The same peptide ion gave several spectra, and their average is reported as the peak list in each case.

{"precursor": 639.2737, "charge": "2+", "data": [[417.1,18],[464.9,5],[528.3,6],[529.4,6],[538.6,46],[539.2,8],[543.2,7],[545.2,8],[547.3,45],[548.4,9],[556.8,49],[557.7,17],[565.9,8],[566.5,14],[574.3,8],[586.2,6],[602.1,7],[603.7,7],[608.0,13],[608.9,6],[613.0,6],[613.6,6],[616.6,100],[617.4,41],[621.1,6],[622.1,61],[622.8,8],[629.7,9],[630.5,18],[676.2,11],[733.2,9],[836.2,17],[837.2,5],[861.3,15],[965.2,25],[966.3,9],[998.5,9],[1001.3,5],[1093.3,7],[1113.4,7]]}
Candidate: ALQEC(cam)MQHNF
ID confidence: 99%
Lower-ranked matches: -
Modifications: carbamidomethylation on C5
Molecular formula: C53H80N16O17S2
Bond coverage: 8 of 9
From protein: Succinate dehydrogenase flavoprotein subunit (sdhA, P0AC41)
Order taken from the database: H8-N9
Fragment matches: y3 = 417.1, y4 = 545.2, y5 = 676.2, y6 = 836.2, y7 = 965.2, y8 = 1093.3, y8++ = 547.3, y9++ = 603.7, b5 = 602.1, b6 = 733.2, b7 = 861.3, b9++ = 556.8, p-H2O++ = 630.5, y6 13C = 837.2, y7 13C = 966.3

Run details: Organism(s): Escherichia coli. The experiment used CID for fragmentation. Expect fragment mass errors of up to 0.5 m/z.